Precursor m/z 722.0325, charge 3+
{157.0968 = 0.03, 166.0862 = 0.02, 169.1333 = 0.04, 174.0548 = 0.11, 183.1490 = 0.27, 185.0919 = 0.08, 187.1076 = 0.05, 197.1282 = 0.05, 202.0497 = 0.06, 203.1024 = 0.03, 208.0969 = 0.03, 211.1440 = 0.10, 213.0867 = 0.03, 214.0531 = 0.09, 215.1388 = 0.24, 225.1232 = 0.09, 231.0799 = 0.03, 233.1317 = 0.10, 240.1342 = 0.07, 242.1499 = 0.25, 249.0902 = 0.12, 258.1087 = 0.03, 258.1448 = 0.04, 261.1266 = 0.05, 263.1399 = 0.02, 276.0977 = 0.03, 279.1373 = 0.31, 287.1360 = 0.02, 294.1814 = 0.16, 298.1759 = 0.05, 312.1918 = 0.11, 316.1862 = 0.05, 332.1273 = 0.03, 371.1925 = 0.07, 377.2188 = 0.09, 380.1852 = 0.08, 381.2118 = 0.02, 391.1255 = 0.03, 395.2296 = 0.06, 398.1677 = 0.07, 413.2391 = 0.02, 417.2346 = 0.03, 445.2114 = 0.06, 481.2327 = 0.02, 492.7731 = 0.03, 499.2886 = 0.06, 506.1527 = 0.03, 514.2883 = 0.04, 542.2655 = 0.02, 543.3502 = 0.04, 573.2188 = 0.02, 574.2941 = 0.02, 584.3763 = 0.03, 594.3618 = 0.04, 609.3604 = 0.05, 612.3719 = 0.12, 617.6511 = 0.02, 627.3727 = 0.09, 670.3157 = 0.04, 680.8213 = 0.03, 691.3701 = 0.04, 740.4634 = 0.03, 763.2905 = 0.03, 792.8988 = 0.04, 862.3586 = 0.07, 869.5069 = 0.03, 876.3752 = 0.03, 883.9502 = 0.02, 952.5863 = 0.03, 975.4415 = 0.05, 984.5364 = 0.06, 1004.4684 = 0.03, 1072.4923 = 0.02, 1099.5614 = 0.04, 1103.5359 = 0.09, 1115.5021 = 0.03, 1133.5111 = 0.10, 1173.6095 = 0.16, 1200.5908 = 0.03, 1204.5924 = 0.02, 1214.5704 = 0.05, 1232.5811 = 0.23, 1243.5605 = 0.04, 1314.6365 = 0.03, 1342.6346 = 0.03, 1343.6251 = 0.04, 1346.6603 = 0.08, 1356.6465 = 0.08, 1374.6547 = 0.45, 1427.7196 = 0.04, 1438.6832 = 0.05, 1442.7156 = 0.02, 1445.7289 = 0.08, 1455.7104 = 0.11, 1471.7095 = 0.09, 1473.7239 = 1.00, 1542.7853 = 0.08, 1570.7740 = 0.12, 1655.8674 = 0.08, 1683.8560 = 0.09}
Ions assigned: b12 at 1473.7239, b11 at 1374.6547, y2 at 279.1373, int. PI-CO at 183.1490, b2 at 242.1499, y2-CH4SO at 215.1388, int. PIT-H2O at 294.1814, int. TM(+15.99) at 249.0902, b5 at 612.3719, b13 at 1570.7740, b12-H2O at 1455.7104, int. PIT at 312.1918, int. PI at 211.1440, b2-NH3 at 225.1232, b14 at 1683.8560, y6-CH4SO at 627.3727, b11-H2O at 1356.6465, y3 at 380.1852, a13 at 1542.7853, a14 at 1655.8674, a11 at 1346.6603, a12 at 1445.7289, int. TT-H2O at 185.0919, int. EK-H2O at 240.1342, b3 at 371.1925, b4 at 499.2886, b8 at 984.5364, y2-H2O at 261.1266, b5-NH3++ at 298.1759, int. VP at 197.1282, y3-CH4SO at 316.1862, y6 at 691.3701, b5-H2O at 594.3618, int. EK at 258.1448, b9 at 1099.5614, int. VP-CO at 169.1333, y4-CH4SO at 417.2346, int. GW(+31.99) at 276.0977, int. QE at 258.1087, b6 at 740.4634, b7 at 869.5069, int. DGW(+31.99) at 391.1255, b8++ at 492.7731, a5 at 584.3763, int. TT at 203.1024, int. TM(+15.99)-H2O at 231.0799, int. DDGW(+31.99) at 506.1527, b15-H2O++ at 883.9502, y4 at 481.2327, int. PITT at 413.2391
Sequences that fit:
1. LQEKLKEDDGW(+31.99)VPITTM(+15.99)L, probability 0.90
Mods: dioxidation on W11 and oxidation on M17 | Calculated mass: 2163.0769 Da | Precursor mass error: -0.6 ppm | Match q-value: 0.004 | From protein: Lupus La protein (ssb-1, O01806) | Position in protein: 35-52 | Precursor neutral mass: 2163.076 Da | Residues the ladder does not order: L1-Q2, G10-W11, M17-L18

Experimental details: This sample is of Caenorhabditis elegans origin. Conditions of this sample: strain: syp-4::ha(ie29); gfp::cosa-1(meIs8); genotype: HA-tagged SYP-4, GFP-tagged COSA-1; material: meiotic nuclei from germline; time: young adult (48 hours after L1); medium: peptone-enriched nematode growth medium with E. coli OP50; treatment: bait: anti-HA antibody (SYP-4::HA); extract: anti-HA immunoprecipitation, in-gel digestion. Protease: chymotrypsin.